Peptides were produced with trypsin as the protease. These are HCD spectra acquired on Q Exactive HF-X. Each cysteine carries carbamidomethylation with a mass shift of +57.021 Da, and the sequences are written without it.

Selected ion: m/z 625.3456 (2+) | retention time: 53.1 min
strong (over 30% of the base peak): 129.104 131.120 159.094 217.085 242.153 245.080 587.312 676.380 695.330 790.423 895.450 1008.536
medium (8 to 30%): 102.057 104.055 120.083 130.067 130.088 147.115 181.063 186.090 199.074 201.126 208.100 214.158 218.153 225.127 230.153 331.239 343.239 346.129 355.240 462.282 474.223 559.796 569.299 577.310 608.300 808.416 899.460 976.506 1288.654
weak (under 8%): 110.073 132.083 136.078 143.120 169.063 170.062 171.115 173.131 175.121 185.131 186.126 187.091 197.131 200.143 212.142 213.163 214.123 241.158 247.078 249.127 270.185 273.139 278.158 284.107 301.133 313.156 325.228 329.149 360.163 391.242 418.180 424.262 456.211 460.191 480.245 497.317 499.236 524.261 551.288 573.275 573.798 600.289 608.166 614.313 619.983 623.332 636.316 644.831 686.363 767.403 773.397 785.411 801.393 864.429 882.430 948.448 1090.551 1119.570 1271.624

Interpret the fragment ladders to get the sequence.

The precursor is at m/z 625.3456, its charge is 2+, and its neutral mass is 1248.677 Da.

The y ladder begins at 19.018 (water plus a proton) and is read from the C-terminus:
y1 147.115: +128.097 = K
y2 278.158: +131.043 = M
y3 391.242: +113.084 = L/I
y5 608.300: +217.058 = maybe C(+57.02) + G; order not shown
y6 695.330: +87.030 = S
y7 808.416: +113.086 = L/I
y8 895.450: +87.034 = S
y9 1008.536: +113.086 = L/I
From: last y ion; to: whole peptide (MH+); difference: 241.15 = maybe L/I + Q; order not shown

b-ion series, N-terminus onward, starting at 1.007 (a proton):
b2 242.153: +241.146 = maybe L/I + Q; order not shown
b3 355.240: +113.087 = L/I

Putting the steps together: (241.146 Da)LSLS(217.058 Da)LMK. This is not a full sequence. L stands for leucine or isoleucine, which have the same mass.

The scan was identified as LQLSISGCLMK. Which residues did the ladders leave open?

LQ accounts for the 241.146 gap (calc. 241.143).
GC[Carbamidomethyl] accounts for the 217.058 gap (calc. 217.052).
The peptide's calculated mass is 1248.657 Da.

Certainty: 99%
Ion assignments:
y1 147.12
y2 278.16
y3 391.24
y5 608.30
y6 695.33
y7 808.42
y8 895.45
y9 1008.54
b2 242.15
b3 355.24
y1-H2O 129.10
y1-NH3 130.09
y10-NH3 1119.57
y10-H2O 2+ 559.80
b2-NH3 225.13
b4-H2O 424.26
a2 214.16
int ISGC 418.18
Imm-M 104.06
Probable second peptide in the scan: DETKIPTNWNVDMLAK/3 at m/z 625.66, with y2 218.15, b2 245.08, y3 331.24, b3 346.13, y4 462.28, b4 474.22, y5 577.31, b5 587.31, y6 676.38, b7 785.41, y7 790.42, b8 899.46, y8 976.51, y9 1090.55, y11 1288.65